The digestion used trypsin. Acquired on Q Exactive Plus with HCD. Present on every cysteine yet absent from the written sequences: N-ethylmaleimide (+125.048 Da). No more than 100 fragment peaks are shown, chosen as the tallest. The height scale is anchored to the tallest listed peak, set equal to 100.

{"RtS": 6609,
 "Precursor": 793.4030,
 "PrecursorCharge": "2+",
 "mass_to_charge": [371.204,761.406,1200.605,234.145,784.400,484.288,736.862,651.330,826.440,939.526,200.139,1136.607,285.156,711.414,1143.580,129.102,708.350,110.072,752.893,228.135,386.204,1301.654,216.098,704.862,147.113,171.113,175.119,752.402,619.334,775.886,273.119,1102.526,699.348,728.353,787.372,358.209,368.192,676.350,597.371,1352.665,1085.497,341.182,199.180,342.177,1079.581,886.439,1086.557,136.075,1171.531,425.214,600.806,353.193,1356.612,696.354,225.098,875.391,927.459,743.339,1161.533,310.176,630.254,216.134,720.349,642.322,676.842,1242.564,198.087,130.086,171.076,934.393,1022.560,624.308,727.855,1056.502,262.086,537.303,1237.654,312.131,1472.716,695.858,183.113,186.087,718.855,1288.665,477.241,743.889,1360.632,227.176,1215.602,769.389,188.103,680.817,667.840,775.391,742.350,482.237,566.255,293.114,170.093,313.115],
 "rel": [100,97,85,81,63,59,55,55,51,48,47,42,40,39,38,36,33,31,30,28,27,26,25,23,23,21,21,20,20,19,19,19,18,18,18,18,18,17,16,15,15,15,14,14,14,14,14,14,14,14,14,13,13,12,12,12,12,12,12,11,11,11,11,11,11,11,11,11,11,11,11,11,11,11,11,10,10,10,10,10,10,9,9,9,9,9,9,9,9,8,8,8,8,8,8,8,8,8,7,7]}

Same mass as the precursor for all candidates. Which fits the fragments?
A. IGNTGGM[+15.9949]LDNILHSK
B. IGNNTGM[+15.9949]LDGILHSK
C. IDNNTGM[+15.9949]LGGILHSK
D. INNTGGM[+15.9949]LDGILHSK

A, peptide IGNTGGM[+15.9949]LDNILHSK.

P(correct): 99%
Peak annotations: 110.072 is H immonium, 129.102 is y1-H2O+, 130.086 is y1-NH3+, 147.113 is y1+, 171.113 is b2+, 188.103 is NT-CO internal, 198.087 is NT-H2O internal, 199.180 is IL-CO internal, 200.139 is NI-CO internal, 216.098 is NT internal, 216.134 is y2-H2O+, 225.098 is HS internal, 227.176 is IL internal, 228.135 is NI internal, 234.145 is y2+, 262.086 is GGM[+15.9949] internal, 273.119 is GNT internal, 285.156 is b3+, 353.193 is y3-H2O+, 358.209 is a4+, 368.192 is b4-H2O+, 371.204 is y3+, 386.204 is b4+, 425.214 is b5-H2O+, 482.237 is b6-H2O+, 484.288 is y4+, 597.371 is y5+, 600.806 is y11++, 619.334 is y12-CH4SO++, 630.254 is b7-NH3+, 642.322 is y12-H2O++, 651.330 is y12++, 676.350 is y13-CH4SO++, 676.842 is b13++, 699.348 is y13-H2O++, 704.862 is y14-CH4SO++, 708.350 is y13++, 711.414 is y6+, 720.349 is b14++, 727.855 is y14-H2O++, 728.353 is y14-NH3++, 736.862 is y14++, 742.350 is b8-H2O+, 743.339 is b8-NH3+, 761.406 is precursor-CH4SO++, 784.400 is precursor-H2O++, 826.440 is y7+, 875.391 is b9+, 939.526 is y8+, 1022.560 is y9-CH4SO+, 1079.581 is y10-CH4SO+, 1085.497 is b11-NH3+, 1086.557 is y9+, 1102.526 is b11+, 1136.607 is y11-CH4SO+, 1143.580 is y10+, 1200.605 is y11+, 1215.602 is b12+, 1237.654 is y12-CH4SO+, 1288.665 is b13-CH4SO+, 1301.654 is y12+, 1352.665 is b13+, 1472.716 is y14+